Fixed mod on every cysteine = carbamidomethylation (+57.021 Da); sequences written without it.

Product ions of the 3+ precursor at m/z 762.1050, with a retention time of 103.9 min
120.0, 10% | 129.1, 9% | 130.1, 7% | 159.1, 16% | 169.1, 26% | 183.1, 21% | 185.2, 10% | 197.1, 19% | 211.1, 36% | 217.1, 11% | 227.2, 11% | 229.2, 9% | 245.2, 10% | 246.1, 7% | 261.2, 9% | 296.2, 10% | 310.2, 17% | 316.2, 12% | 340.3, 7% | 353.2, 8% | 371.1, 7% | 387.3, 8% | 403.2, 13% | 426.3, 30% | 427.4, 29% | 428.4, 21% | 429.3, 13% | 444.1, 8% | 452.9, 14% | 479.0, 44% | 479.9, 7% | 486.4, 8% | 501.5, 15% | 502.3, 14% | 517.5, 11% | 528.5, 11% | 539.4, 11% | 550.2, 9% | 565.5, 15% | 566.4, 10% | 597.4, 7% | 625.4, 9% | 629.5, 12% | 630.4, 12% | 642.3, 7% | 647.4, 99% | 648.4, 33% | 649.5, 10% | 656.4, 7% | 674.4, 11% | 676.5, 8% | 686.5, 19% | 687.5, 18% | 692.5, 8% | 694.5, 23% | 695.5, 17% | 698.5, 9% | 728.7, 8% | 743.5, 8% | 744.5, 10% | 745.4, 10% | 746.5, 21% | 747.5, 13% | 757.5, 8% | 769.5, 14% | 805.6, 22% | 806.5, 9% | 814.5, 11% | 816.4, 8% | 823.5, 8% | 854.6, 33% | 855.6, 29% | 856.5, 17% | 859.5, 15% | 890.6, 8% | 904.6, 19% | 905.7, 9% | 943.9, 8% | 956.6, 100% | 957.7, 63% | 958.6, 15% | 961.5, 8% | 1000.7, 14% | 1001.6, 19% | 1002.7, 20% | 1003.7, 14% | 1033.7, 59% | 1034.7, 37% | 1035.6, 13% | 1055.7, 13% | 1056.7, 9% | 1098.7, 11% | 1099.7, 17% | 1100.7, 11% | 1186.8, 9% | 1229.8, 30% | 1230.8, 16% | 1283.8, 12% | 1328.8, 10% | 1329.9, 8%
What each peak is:
m/z 261.2: y2+ +NK
m/z 403.2: y4+ +AA
m/z 647.4: y6+ +PF
m/z 746.5: y7+ +V
m/z 859.5: y8+ +L
m/z 956.6: y9+ +P
m/z 479.0: y9++
m/z 1055.7: y10+ +V
m/z 528.5: y10++
m/z 227.2: b2+ +EP
m/z 340.3: b3+ +L
m/z 692.5: b7+
m/z 805.6: b8+ +L
m/z 904.6: b9+ +V
m/z 1033.7: b10+ +E
m/z 1229.8: b12+ +PV
m/z 1328.8: b13+ +V
m/z 674.4: b7-H2O+
m/z 120.0: imm(F)
m/z 648.4: y6+ isotope
m/z 747.5: y7+ isotope
m/z 806.5: b8+ isotope
m/z 905.7: b9+ isotope
m/z 957.7: y9+ isotope
m/z 1034.7: b10+ isotope
m/z 1056.7: y10+ isotope
m/z 1230.8: b12+ isotope
m/z 1329.9: b13+ isotope
Best hit: EPLPPGTLVEPVVPLVPFAANK
Confidence in the match: firm
Monoisotopic mass: 2283.2879 Da; Precursor mass error: +2.3 ppm; Bonds covered: 13 of 21; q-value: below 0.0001; Protein: Omega secalin, putative (TGME49_231960, S8EZU9); Protein positions: 514-535; Organism: Toxoplasma gondii; Residues the ladder does not order: E1-P2, P4-T7, P11-V12, P17-F18, N21-K22

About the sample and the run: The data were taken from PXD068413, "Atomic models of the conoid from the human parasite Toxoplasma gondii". In terms of species, the sample is from Toxoplasma gondii. The proteins underwent trypsin digestion. Data acquired on Orbitrap Eclipse. Fragment masses are of low resolution, good to about 0.5 m/z.